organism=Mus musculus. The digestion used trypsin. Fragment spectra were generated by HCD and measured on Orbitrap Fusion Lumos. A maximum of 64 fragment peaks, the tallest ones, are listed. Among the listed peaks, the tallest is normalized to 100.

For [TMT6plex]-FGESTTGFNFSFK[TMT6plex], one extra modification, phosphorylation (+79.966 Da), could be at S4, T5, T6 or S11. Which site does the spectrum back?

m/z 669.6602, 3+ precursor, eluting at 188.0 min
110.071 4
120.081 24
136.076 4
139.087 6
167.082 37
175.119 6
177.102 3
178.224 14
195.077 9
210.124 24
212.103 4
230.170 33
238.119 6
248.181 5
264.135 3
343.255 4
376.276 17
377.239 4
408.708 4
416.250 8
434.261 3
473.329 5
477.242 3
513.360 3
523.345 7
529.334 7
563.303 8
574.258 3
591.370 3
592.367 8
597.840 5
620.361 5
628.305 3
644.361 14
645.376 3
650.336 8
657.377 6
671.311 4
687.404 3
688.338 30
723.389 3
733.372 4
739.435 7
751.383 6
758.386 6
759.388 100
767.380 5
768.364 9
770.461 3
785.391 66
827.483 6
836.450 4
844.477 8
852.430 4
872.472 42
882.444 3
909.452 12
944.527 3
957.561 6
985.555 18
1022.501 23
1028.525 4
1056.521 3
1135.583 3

Assigned site S11: [TMT6plex]-FGESTTGFNFS[Phospho]FK[TMT6plex]. Evidence: b6+ at 852.430, b7+ at 909.452 and b8+ at 1056.521. Fits S11. Does not fit T6. Fits S11, not T5: b5+ at 751.383, b6+ at 852.430 and b7+ at 909.452. S11 accounts for b4+ at 650.336, b5+ at 751.383 and b7+ at 909.452, which S4 cannot do.

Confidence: 0.99
Matched peaks: [(120.081, "imm(F)"), (230.170, "cleaved tag"), (376.276, "y1+"), (377.239, "b1+"), (416.250, "b2-H2O+"), (434.261, "b2+"), (523.345, "y2+"), (563.303, "b3+"), (592.367, "y3-H3PO4+"), (650.336, "b4+"), (723.389, "a5+"), (733.372, "b5-H2O+"), (739.435, "y4-H3PO4+"), (751.383, "b5+"), (852.430, "b6+"), (909.452, "b7+"), (1028.525, "a8+"), (1056.521, "b8+")]